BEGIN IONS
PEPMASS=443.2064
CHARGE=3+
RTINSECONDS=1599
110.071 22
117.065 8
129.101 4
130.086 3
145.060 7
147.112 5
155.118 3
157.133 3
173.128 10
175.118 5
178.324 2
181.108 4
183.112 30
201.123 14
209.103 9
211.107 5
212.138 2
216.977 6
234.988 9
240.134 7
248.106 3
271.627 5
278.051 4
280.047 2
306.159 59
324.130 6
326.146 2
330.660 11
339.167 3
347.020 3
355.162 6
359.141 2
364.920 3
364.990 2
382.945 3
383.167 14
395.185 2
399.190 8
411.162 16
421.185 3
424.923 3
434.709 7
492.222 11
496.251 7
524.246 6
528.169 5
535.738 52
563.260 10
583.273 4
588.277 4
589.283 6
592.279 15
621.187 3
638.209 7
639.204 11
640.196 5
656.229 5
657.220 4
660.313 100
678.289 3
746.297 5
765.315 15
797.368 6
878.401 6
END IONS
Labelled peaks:
ion	m/z
y1+ +R	175.118
y2+ +M	306.159
y3+ +D	421.185
y4+ +A	492.222
y5+ +A	563.260
y6+ +P	660.313
y6++	330.660
y7+ +H	797.368
y7++	399.190
y8++ +A	434.709
y10++ +SD	535.738
y11++ +L	592.279
b2+ +GS	145.060
y11-H2O++	583.273
b3-H2O+	240.134
a2+	117.065
internal-SL-CO	173.128
internal-AH-CO	181.108
internal-SL-H2O	183.112
internal-SL	201.123
internal-AH	209.103
internal-DAH	324.130
internal-PAAD	355.162
internal-SDAH	411.162
immonium H	110.071
Candidates, best first:
- GSLSDAHPAADMR, probability 99%
PTMs: none; Elemental formula: C53H86N18O20S; Monoisotopic mass: 1326.5986 Da; Precursor mass error: -1.0 ppm; Bond coverage: 10 of 12; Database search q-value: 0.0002; Protein match: BY PROTMAP: gi|342319280|gb|EGU11229.1| Serine/arginine repetitive matrix protein 2 [Rhodotorula glutinis ATCC 204091] (FGENESH: predicted gene_1.830, A0A0K3C5K5); Position in protein: 162-174; Taxon: Rhodotorula toruloides

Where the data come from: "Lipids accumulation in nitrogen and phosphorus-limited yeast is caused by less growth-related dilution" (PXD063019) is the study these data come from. Species in the dataset: Yarrowia lipolytica and Rhodotorula toruloides. Experimental condition: strain: IFO0880; material: cells; method: label-free data-dependent acquisition, Orbitrap Fusion Lumos. The proteins had been digested by trypsin. These are HCD spectra.